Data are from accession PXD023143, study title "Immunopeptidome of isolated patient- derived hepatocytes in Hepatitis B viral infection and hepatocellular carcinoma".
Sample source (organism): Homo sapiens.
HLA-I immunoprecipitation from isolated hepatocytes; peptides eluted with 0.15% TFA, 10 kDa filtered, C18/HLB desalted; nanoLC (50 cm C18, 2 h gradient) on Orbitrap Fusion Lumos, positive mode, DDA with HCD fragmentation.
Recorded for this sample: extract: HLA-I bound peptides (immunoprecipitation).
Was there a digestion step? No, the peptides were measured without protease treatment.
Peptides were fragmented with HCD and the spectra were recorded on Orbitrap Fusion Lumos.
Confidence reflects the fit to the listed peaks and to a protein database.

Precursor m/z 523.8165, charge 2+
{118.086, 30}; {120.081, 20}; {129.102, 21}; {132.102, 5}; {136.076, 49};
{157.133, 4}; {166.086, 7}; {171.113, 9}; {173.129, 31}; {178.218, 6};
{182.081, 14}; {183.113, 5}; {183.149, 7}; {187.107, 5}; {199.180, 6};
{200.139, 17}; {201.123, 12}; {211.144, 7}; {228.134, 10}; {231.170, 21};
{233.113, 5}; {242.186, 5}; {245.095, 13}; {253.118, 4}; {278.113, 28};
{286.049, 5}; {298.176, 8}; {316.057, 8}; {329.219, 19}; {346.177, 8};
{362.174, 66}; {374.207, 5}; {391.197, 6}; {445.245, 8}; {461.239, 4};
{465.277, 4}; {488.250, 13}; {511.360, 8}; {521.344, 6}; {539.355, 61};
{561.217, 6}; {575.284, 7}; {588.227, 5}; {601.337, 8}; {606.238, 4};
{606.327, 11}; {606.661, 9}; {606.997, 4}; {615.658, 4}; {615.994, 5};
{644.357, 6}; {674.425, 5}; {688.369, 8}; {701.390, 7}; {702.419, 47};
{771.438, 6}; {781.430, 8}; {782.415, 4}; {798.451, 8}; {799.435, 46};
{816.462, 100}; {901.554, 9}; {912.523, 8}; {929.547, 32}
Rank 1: KLSPIYNLV
Probability correct: 0.99
Alternative assignments: none found
Modified residues: none; Theoretical neutral mass: 1045.6172 Da; Mass error: +1.2 ppm; Explained intensity: 68%; Backbone bonds with an ion: 6 of 8; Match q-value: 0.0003; From protein: Complement component C9 (C9, P02748); Residues: 472-480
Matched peaks:
ion	m/z
y1	118.086
y2	231.170
b2	242.186
b3	329.219
b5	539.355
b6	702.419
b7	816.462
b8	929.547
b8(2+)	465.277
y6-NH3	701.390
b5-H2O	521.344
b7-H2O	798.451
b7-NH3	799.435
b8-NH3	912.523
a5	511.360
a6	674.425
a8	901.554
int LS-CO	173.129
int LS-H2O	183.113
int PI-CO	183.149
int NL-CO	200.139
int LS	201.123
int PI	211.144
int NL	228.134
int YN	278.113
int LSP	298.176
int PIY	374.207
int IYN	391.197
int SPIY	461.239
int PIYN	488.250
int PIYNL	601.337
imm. Y	136.076